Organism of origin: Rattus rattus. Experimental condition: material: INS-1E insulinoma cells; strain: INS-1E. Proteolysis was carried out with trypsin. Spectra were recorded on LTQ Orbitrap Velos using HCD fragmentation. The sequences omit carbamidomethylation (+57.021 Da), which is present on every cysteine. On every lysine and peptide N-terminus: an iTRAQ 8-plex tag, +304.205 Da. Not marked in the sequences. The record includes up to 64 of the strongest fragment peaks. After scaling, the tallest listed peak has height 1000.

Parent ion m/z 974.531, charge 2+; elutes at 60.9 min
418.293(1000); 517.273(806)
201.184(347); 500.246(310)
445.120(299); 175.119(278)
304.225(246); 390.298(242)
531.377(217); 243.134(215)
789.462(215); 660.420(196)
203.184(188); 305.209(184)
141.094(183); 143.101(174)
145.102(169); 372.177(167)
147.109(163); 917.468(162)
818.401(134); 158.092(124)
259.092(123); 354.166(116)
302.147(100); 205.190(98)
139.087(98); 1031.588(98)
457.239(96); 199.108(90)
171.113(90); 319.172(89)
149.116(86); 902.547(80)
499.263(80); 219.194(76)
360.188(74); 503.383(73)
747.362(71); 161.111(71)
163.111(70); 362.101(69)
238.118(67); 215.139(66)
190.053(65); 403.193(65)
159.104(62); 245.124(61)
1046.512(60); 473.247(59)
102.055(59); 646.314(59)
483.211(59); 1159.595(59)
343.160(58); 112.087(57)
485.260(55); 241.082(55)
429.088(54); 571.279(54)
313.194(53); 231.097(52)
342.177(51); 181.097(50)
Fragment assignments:
mz,ion
175.119,y1
319.172,y3
517.273,y5
646.314,y6
747.362,y7
818.401,y8
917.468,y9
1046.512,y10
1159.595,y11
418.293,b1
531.377,b2
660.420,b3
789.462,b4
902.547,b5
1031.588,b6
158.092,y1-NH3
245.124,y2-NH3
302.147,y3-NH3
403.193,y4-NH3
499.263,y5-H2O
500.246,y5-NH3
390.298,a1
503.383,a2
171.113,int VA
181.097,int PT-H2O
199.108,int PT
215.139,int LE-CO
231.097,int TE
241.082,int EE-H2O
243.134,int LE
259.092,int EE
343.160,int PTGS
354.166,int LEE-H2O
372.177,int LEE
485.260,int LEEL
102.055,Imm-E
112.087,Imm-R-NH3
305.209,intact tag
Proposed sequence: LLEELEVATEPTGSR
Estimated probability: 99%
Mods: only the fixed ones
Backbone bonds with an ion: 12 of 14
From protein: Immunoglobulin-binding protein 1 (Igbp1, O08836)
Precursor neutral mass: 1947.047 Da
Residues whose order the peaks leave open: P11-T12, G13-S14